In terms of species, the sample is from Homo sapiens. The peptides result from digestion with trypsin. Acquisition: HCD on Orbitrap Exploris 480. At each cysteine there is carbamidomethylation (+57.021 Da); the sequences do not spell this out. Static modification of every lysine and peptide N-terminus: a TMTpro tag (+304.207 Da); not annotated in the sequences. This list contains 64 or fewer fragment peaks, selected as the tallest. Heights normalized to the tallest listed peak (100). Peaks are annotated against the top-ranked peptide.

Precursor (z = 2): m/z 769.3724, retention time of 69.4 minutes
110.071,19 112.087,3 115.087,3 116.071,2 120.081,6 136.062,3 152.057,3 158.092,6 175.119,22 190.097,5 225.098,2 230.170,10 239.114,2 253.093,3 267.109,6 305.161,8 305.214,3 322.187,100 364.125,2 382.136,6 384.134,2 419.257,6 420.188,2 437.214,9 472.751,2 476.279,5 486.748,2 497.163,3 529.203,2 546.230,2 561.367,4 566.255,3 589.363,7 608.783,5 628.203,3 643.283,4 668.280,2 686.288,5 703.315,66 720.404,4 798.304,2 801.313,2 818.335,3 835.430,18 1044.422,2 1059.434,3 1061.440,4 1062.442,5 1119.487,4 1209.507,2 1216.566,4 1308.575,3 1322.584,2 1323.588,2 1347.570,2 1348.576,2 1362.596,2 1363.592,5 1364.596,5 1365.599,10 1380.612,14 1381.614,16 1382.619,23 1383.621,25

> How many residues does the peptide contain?
Length: 10 residues.

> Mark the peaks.
110.07 Imm-H, 112.09 Imm-R-NH3, 120.08 Imm-F, 158.09 y1-NH3, 175.12 y1, 225.10 internal DH-CO, 239.11 internal HE-CO, 253.09 internal DH, 267.11 internal HE, 305.16 y2-NH3, 305.21 intact tag, 322.19 y2, 364.13 internal DHE-H2O, 382.14 internal DHE, 384.13 internal MDH, 419.26 b1, 420.19 y3-NH3, 437.21 y3, 476.28 b2, 486.75 b6²⁺, 497.16 internal DHED, 529.20 internal HEDF, 561.37 a3, 566.26 y4, 589.36 b3, 608.78 b8²⁺, 686.29 y5-NH3, 703.32 y5, 720.40 b4, 801.31 y6-NH3, 818.34 y6, 835.43 b5, 1119.49 y9, 1216.57 b8

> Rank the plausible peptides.
* NGLMDHEDFR, probability 99%

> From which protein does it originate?
Alpha-actinin-2 (ACTN2, P35609), residues 770 to 779.

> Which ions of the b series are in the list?
b1, b2, b3, b4, b5, b6 and b8.